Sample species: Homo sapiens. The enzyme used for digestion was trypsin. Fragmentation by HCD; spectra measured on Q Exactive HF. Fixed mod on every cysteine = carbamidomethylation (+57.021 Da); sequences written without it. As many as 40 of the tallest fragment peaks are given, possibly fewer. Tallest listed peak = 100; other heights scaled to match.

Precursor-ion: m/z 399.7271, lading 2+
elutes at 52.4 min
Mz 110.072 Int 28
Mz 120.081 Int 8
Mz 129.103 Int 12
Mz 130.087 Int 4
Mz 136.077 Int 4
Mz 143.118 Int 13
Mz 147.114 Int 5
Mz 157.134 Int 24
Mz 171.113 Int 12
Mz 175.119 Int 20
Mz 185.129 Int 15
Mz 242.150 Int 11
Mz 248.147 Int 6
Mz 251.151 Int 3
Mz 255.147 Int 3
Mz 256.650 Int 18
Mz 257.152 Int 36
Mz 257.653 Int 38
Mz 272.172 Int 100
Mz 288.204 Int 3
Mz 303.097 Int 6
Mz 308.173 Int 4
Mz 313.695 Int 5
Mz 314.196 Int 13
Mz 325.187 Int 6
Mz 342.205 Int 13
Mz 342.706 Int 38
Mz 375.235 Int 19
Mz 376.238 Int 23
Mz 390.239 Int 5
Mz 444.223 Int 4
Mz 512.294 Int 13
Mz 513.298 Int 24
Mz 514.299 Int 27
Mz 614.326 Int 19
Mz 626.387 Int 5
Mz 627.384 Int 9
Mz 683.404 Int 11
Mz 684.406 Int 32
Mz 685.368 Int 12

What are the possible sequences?
  LAGLGDPR - 0.99

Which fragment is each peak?
175.119 y1; 272.172 y2; 444.223 y4; 614.326 y6; 685.368 y7; 185.129 b2; 242.150 b3; 255.147 y2-NH3; 157.134 a2

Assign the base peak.
The peak at m/z 272.172 is y2: the last 2 residues (PR), charge 1+.

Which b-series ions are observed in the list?
b2 and b3.